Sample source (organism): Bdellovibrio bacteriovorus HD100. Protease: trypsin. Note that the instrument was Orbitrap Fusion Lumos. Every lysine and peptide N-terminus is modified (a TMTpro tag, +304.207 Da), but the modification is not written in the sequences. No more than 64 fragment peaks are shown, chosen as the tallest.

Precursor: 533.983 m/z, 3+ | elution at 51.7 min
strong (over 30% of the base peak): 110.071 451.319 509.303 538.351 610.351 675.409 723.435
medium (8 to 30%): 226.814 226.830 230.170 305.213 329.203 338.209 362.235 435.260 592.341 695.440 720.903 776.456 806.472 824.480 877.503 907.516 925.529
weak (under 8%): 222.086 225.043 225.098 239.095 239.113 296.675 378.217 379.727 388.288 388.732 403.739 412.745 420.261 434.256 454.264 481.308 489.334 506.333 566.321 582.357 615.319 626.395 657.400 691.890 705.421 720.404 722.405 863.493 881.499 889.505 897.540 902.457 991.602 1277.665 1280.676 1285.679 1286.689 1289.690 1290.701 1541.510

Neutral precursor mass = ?
A neutral mass of 1598.927 Da follows from (m/z − 1.00728) × 3.

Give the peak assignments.
451.32 y1 +K | 538.35 y2 +S | 675.41 y3 +H | 338.21 y3^2 | 776.46 y4 +T | 388.73 y4^2 | 877.50 y5 +T | 362.24 b1 +G | 509.30 b2 +F | 610.35 b3 +T | 723.44 b4 +I | 824.48 b5 +T | 925.53 b6 +T | 657.40 y3-H2O | 329.20 y3-H2O^2 | 379.73 y4-H2O^2 | 592.34 b3-H2O | 705.42 b4-H2O | 806.47 b5-H2O | 907.52 b6-H2O | 481.31 a2 | 582.36 a3 | 695.44 a4 | 897.54 a6 | 225.10 int. HS | 239.11 int. TH | 110.07 Imm-H | 305.21 tag ion

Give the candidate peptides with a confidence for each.
GFTITTHSK
Estimated confidence: 0.99